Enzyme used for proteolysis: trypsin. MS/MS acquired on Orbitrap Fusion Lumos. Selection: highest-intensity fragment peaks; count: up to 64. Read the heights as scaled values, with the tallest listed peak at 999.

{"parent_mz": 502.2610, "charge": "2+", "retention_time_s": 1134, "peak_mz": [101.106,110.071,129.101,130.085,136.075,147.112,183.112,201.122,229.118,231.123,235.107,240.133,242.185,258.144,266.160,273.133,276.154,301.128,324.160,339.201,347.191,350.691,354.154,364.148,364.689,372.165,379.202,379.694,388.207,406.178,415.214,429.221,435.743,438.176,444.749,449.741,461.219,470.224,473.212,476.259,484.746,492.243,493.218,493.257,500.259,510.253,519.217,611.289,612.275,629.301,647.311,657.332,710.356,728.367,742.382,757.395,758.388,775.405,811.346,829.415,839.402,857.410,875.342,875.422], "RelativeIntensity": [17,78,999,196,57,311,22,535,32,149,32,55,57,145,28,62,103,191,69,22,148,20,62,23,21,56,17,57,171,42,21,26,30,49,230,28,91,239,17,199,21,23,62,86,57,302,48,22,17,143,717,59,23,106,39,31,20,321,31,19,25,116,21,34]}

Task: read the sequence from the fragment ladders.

The 2+ precursor ion, m/z 502.2610, has neutral mass 1002.507 Da.

Here is the y series, read from the C-terminus and starting from water plus a proton (19.018):
y1 147.112: +128.094 = K
y2 276.154: +129.042 = E
y3 347.191: +71.037 = A
y4 510.253: +163.062 = Y
y5 647.311: +137.058 = H
y6 775.405: +128.094 = K
Final y -> MH+: 228.11 = a gap (could be D + L/I, or E + V, or M + P, in either order)

b series, reading in from the N-terminus, initial value a proton (1.007):
b2 229.118: +228.111 = a gap (could be D + L/I, or E + V, or M + P, in either order)
b 657.332: +428.214 = residues not identified by this step
b 728.367: +71.035 = A
b 857.410: +129.043 = E
Taking water and the last b ion from MH+ leaves 128.09 = K

Result: <gap 228.111>KHYAEK, incomplete where a mass is shown.

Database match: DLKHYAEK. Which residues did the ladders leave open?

228.111: DL, 228.111 by calculation
Calculated mass 1002.513 Da; observed 1002.507 Da.

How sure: 0.99
What each peak is: 147.112 -> y1 | 276.154 -> y2 | 347.191 -> y3 | 510.253 -> y4 | 647.311 -> y5 | 324.160 -> y5++ | 775.405 -> y6 | 388.207 -> y6++ | 444.749 -> y7++ | 229.118 -> b2 | 657.332 -> b5 | 728.367 -> b6 | 364.689 -> b6++ | 857.410 -> b7 | 129.101 -> y1-H2O | 130.085 -> y1-NH3 | 258.144 -> y2-H2O | 492.243 -> y4-H2O | 629.301 -> y5-H2O | 757.395 -> y6-H2O | 379.202 -> y6-H2O++ | 379.694 -> y6-NH3++ | 435.743 -> y7-H2O++ | 339.201 -> b3-H2O | 476.259 -> b4-H2O | 710.356 -> b6-H2O | 839.402 -> b7-H2O | 201.122 -> a2 | 829.415 -> a7 | 493.257 -> p-H2O++ | 235.107 -> int YA | 242.185 -> int LK | 266.160 -> int KH | 273.133 -> int HY-CO | 301.128 -> int HY | 364.148 -> int YAE | 372.165 -> int HYA | 429.221 -> int KHY | 500.259 -> int KHYA | 101.106 -> immonium K | 110.071 -> immonium H | 136.075 -> immonium Y